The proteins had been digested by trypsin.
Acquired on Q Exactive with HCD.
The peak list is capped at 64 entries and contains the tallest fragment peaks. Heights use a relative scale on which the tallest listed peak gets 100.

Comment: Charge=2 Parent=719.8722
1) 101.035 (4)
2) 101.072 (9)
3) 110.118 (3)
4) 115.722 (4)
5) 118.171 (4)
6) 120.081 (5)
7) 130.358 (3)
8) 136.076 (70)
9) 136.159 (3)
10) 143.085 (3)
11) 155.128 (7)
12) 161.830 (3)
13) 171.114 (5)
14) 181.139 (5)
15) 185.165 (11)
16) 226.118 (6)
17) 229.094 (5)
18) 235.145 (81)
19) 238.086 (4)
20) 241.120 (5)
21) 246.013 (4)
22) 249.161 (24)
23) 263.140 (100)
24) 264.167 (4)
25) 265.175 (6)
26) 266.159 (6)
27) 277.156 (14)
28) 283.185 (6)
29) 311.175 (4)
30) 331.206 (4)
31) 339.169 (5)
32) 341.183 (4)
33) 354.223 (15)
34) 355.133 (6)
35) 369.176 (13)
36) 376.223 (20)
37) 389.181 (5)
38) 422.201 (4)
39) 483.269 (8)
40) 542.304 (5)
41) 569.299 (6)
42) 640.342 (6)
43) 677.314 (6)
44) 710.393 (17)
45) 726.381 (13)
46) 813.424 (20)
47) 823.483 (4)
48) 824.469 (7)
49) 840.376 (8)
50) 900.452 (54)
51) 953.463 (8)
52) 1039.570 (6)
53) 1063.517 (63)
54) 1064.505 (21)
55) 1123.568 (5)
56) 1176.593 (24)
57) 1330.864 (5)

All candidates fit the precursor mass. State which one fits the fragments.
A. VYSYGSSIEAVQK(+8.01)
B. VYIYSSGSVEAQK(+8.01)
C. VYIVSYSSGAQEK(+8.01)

VYIYSSGSVEAQK(+8.01), candidate B.

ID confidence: 99%
Assigned peaks: [(155.13, "y1"), (283.19, "y2"), (354.22, "y3"), (483.27, "y4"), (726.38, "y7"), (813.42, "y8"), (900.45, "y9"), (1063.52, "y10"), (1176.59, "y11"), (263.14, "b2"), (376.22, "b3"), (265.18, "y2-18"), (266.16, "y2-17"), (235.15, "a2"), (249.16, "internal-YI-28"), (277.16, "internal-YI"), (101.07, "immonium Q"), (136.08, "immonium Y")]